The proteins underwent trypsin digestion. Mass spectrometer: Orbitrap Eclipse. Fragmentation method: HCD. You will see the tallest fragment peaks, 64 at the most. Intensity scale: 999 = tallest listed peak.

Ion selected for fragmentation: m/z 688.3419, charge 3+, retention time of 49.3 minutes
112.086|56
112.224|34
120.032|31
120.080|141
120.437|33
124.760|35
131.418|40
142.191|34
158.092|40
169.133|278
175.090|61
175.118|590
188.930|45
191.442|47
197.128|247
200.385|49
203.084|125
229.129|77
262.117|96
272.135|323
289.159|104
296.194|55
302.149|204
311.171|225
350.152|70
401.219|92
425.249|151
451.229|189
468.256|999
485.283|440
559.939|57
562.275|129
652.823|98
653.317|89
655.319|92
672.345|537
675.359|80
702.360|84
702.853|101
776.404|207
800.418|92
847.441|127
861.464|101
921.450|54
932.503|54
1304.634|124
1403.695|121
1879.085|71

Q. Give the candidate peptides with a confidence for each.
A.
1. MAFNPVVGGGSNASVIHYSR | 0.99

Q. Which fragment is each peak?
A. {"y(1)": 175.118, "internal-NPV": 311.171, "F immonium": 120.080, "y(4)": 562.275, "b(2)": 203.084, "y(13)": 1304.634, "y(14)": 1403.695, "y(7)": 861.464, "y(13)^2": 652.823, "y(16)^2": 800.418, "y(14)^2": 702.360, "y(5)": 675.359, "b(3)": 350.152, "a(2)": 175.090, "R-17 immonium": 112.086, "y(8)": 932.503, "y(1)-17": 158.092}